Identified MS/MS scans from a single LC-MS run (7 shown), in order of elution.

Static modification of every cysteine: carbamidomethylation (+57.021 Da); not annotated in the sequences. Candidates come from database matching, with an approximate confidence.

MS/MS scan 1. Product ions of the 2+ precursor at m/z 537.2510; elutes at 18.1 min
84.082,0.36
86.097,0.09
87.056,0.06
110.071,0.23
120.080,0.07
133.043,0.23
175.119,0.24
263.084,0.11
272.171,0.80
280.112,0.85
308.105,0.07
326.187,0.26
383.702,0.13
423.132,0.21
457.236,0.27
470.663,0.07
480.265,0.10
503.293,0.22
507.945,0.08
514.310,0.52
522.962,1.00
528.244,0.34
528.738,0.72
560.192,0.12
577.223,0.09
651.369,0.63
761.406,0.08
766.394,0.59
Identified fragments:
175.119	y1 +R
272.171	y2 +P
514.310	y3 +K[GG]
651.369	y4 +H
326.187	y4++
766.394	y5 +D
383.702	y5++
457.236	y6++ +F
308.105	b2 +CF
423.132	b3 +D
560.192	b4 +H
133.043	a1
280.112	a2
528.244	precursor-H2O++
528.738	precursor-NH3++
110.071	immonium H
120.080	immonium F
Sequence: CFDHK[GG]PR
Assignment confidence: 0.99
Lower-ranked matches: none
Modifications: a diglycine remnant of ubiquitin on K5
Bonds covered: 6 of 6
Protein: C3H1-type domain-containing protein (Zc3h7a, Q3UBH9)
Residues: 574-580

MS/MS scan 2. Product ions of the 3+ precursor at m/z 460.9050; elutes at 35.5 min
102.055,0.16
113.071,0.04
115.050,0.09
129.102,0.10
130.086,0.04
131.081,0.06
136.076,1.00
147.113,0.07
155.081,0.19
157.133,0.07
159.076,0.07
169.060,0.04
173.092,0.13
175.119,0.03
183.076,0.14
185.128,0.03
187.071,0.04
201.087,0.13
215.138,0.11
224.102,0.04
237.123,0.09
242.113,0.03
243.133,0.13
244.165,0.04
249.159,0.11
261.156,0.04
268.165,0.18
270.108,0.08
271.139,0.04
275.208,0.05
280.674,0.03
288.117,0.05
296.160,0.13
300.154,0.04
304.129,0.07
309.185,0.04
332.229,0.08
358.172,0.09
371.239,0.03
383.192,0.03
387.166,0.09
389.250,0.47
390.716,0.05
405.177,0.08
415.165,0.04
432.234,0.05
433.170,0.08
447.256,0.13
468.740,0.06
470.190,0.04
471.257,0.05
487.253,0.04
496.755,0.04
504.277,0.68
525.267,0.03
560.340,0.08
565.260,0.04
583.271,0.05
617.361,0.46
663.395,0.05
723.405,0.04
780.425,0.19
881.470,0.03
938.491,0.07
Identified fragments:
147.113	y1 +K
389.250	y2 +K[GG]
504.277	y3 +D
617.361	y4 +I
309.185	y4++
780.425	y5 +Y
390.716	y5++
881.470	y6 +T
938.491	y7 +G
201.087	b2 +EA
129.102	y1-H2O
130.086	y1-NH3
371.239	y2-H2O
487.253	y3-NH3
432.234	y6-H2O++
525.267	y8-H2O++
183.076	b2-H2O
296.160	b3-H2O
583.271	b6-H2O
102.055	a1
173.092	a2
131.081	int. GT-CO
157.133	int. AI-CO
159.076	int. GT
169.060	int. EG-H2O
185.128	int. AI
187.071	int. EG
215.138	int. IE-CO
243.133	int. IE
270.108	int. EGT-H2O
288.117	int. EGT
300.154	int. IEG
358.172	int. DK[GG]
471.257	int. IDK[GG]
136.076	immonium Y
Sequence: EAIEGTYIDK[GG]K
Assignment confidence: 0.99
Lower-ranked matches: none
Modifications: a diglycine remnant of ubiquitin on K10
Bonds covered: 8 of 10

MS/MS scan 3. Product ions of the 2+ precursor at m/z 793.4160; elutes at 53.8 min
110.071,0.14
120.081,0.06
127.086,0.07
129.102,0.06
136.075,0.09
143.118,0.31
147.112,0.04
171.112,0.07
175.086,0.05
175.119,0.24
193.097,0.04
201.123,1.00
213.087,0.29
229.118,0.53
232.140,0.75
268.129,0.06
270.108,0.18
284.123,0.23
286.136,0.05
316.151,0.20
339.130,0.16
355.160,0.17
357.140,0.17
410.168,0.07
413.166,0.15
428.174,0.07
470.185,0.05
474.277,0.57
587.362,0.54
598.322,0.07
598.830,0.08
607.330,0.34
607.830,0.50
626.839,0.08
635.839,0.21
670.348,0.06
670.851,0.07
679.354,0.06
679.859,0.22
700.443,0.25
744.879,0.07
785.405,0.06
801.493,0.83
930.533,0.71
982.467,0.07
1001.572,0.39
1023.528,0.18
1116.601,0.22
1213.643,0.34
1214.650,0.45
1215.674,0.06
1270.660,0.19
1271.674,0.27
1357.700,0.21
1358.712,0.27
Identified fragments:
175.119	y1 +R
232.140	y2 +G
474.277	y3 +K[GG]
587.362	y4 +L
700.443	y5 +L
801.493	y6 +T
930.533	y7 +E
1001.572	y8 +A
1116.601	y9 +D
1213.643	y10 +P
607.330	y10++
1270.660	y11 +G
635.839	y11++
1357.700	y12 +S
679.354	y12++
229.118	b2 +DL
316.151	b3 +S
598.322	y10-H2O++
626.839	y11-H2O++
670.348	y12-H2O++
670.851	y12-NH3++
355.160	b4-H2O
201.123	a2
213.087	int. PD
270.108	int. GPD
284.123	int. PDA
357.140	int. SGPD
413.166	int. PDAE
607.830	y10++ 13C
1214.650	y10 13C
1271.674	y11 13C
1358.712	y12 13C
Sequence: DLSGPDAETLLK[GG]GR
Assignment confidence: 0.99
Lower-ranked matches: none
Modifications: a diglycine remnant of ubiquitin on K12
Bonds covered: 12 of 13
Protein: Tyrosine-protein phosphatase non-receptor type 6 (Ptpn6, P29351)
Residues: 8-21

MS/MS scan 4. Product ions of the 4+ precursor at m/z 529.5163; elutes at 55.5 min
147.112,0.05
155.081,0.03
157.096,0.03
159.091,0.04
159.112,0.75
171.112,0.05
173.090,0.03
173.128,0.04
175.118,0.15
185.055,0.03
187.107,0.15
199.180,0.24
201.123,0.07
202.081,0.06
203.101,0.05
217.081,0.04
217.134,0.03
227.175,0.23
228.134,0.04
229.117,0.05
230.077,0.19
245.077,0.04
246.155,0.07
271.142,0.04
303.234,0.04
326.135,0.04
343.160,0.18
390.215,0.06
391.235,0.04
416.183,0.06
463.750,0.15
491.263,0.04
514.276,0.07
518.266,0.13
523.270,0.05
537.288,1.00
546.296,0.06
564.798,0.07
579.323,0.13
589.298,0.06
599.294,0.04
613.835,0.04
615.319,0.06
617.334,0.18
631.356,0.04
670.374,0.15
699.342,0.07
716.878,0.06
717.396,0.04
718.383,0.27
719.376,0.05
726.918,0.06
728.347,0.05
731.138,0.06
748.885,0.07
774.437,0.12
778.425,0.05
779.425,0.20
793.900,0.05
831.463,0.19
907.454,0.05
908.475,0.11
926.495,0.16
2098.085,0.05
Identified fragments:
175.118	y1 +R
246.155	y2 +A
537.288	y5 +PGH
779.425	y6 +K[GG]
390.215	y6++
926.495	y7 +F
463.750	y7++
514.276	y8++ +T
564.798	y9++ +T
615.319	y10++ +T
793.900	y13++ +LDE
187.107	b2 +SV
416.183	b4 +ND
728.347	y12-H2O++
159.112	a2
155.081	int. PG
199.180	int. LL-CO
201.123	int. DL-CO
202.081	int. ND-CO
203.101	int. TT
217.081	int. DE-CO
227.175	int. LL
229.117	int. DL
230.077	int. ND
245.077	int. DE
343.160	int. NDL
491.263	int. TFK[GG]
Sequence: SVNDLLDETTTFK[GG]PGHAR
Assignment confidence: 0.99
Lower-ranked matches: none
Modifications: a diglycine remnant of ubiquitin on K13
Bonds covered: 11 of 17
Protein: Pleckstrin homology domain-containing family M member 3 (Plekhm3, Q8BM47)
Residues: 132-149

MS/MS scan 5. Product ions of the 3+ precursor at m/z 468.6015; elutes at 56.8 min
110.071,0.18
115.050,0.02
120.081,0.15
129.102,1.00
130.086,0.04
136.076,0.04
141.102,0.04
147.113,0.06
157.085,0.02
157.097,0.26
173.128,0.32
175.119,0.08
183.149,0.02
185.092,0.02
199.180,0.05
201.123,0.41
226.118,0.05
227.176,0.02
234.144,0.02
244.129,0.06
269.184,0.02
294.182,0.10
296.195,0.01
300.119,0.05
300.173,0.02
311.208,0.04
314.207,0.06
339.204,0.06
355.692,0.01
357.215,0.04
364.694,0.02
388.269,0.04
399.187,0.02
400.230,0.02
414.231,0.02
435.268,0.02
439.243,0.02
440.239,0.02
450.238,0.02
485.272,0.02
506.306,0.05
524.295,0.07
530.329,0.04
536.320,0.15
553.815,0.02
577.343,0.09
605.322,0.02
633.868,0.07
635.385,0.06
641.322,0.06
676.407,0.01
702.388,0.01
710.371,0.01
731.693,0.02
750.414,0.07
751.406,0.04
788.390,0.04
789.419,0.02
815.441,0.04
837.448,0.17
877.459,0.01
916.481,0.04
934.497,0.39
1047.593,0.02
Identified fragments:
147.113	y1 +K
294.182	y2 +F
536.320	y3 +K[GG]
635.385	y4 +V
750.414	y5 +D
837.448	y6 +S
934.497	y7 +P
1047.593	y8 +L
524.295	y8++
157.097	b2 +GV
244.129	b3 +S
357.215	b4 +L
130.086	y1-NH3
916.481	y7-H2O
226.118	b3-H2O
339.204	b4-H2O
751.406	b8-H2O
129.102	a2
173.128	int. SL-CO
185.092	int. PS
199.180	int. LL-CO
201.123	int. SL
227.176	int. LL
296.195	int. SLL-H2O
300.119	int. PSD
314.207	int. SLL
399.187	int. PSDV
641.322	int. PSDVK[GG]
788.390	int. PSDVK[GG]F
120.081	immonium F
Sequence: GVSLLPSDVK[GG]FK
Assignment confidence: 0.99
Lower-ranked matches: none
Modifications: a diglycine remnant of ubiquitin on K10
Bonds covered: 10 of 11
Protein: Putative helicase MOV-10 (Mov10, P23249)
Residues: 481-492

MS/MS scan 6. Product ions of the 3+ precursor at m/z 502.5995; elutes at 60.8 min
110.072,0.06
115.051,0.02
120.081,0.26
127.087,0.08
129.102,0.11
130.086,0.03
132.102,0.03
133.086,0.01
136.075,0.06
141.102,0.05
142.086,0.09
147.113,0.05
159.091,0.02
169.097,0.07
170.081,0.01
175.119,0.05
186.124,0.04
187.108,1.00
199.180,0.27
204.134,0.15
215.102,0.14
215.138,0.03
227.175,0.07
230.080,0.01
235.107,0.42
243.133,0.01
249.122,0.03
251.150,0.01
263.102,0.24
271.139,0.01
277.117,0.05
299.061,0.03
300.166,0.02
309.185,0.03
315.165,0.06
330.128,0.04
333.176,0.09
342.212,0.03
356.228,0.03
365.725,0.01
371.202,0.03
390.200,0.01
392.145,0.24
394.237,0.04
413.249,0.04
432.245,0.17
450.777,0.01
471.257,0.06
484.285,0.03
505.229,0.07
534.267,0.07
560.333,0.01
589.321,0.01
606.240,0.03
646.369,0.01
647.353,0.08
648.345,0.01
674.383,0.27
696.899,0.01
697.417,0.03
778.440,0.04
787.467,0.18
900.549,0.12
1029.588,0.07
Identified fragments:
147.113	y1 +K
204.134	y2 +G
333.176	y3 +E
432.245	y4 +V
674.383	y5 +K[GG]
787.467	y6 +I
394.237	y6++
900.549	y7 +L
450.777	y7++
1029.588	y8 +E
215.102	b2 +DV
330.128	b3 +D
606.240	b5 +FE
129.102	y1-H2O
130.086	y1-NH3
186.124	y2-H2O
315.165	y3-H2O
187.108	a2
199.180	int. LI-CO
215.138	int. EL-CO
227.175	int. LI
235.107	int. DF-CO
243.133	int. EL
249.122	int. FE-CO
263.102	int. DF
277.117	int. FE
342.212	int. K[GG]V
356.228	int. IK[GG]
390.200	int. FEL
392.145	int. DFE
471.257	int. K[GG]VE
505.229	int. DFEL
120.081	immonium F
Sequence: DVDFELIK[GG]VEGK
Assignment confidence: 0.99
Lower-ranked matches: none
Modifications: a diglycine remnant of ubiquitin on K8
Bonds covered: 10 of 11
Protein: T-complex protein 1 subunit epsilon (Cct5, P80316)
Residues: 203-214

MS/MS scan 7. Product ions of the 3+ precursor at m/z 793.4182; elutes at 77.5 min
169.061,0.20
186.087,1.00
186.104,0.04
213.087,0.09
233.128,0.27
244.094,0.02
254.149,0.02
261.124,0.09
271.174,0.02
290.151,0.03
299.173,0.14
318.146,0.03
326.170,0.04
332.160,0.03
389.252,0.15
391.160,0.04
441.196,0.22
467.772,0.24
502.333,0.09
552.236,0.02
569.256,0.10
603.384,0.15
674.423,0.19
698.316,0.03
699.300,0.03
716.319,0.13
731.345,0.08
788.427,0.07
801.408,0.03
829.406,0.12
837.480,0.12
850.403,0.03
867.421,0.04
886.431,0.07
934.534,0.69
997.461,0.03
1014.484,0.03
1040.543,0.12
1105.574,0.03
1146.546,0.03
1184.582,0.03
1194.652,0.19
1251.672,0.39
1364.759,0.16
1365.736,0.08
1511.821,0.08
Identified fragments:
389.252	y2 +K[GG]K
502.333	y3 +L
603.384	y4 +T
674.423	y5 +A
837.480	y6 +Y
934.534	y7 +P
467.772	y7++
1194.652	y9 +PY
1251.672	y10 +G
1364.759	y11 +L
1511.821	y12 +F
1040.543	y17++
186.087	b2 +AN
299.173	b3 +L
867.421	b8
1014.484	b9 +F
1184.582	b11 +LG
169.061	b2-NH3
850.403	b8-NH3
997.461	b9-NH3
271.174	a3
213.087	int. PD
233.128	int. PY-CO
244.094	int. DQ
261.124	int. PY
318.146	int. GPY
326.170	int. LPD
332.160	int. PYA
391.160	int. DQF
441.196	int. PDLD
569.256	int. PDLDQ
788.427	int. PYATLK[GG]
Sequence: ANLPDLDQFLGPYPYATLK[GG]K
Assignment confidence: 0.98
Lower-ranked matches: none
Modifications: a diglycine remnant of ubiquitin on K19
Bonds covered: 12 of 19
Protein: Protein AAR2 homolog (Aar2, Q9D2V5)
Residues: 113-132

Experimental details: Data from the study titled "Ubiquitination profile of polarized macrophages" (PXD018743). The sample was sourced from Mus musculus. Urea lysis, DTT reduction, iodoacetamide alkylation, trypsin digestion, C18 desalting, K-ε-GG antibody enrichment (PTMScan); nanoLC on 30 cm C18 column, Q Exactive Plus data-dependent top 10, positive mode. Experimental condition: material: macrophages; treatment: vehicle (PBS); extract: K-ε-GG ubiquitin remnant peptide enrichment. Digestion of the proteins employed trypsin. Fragmentation | HCD.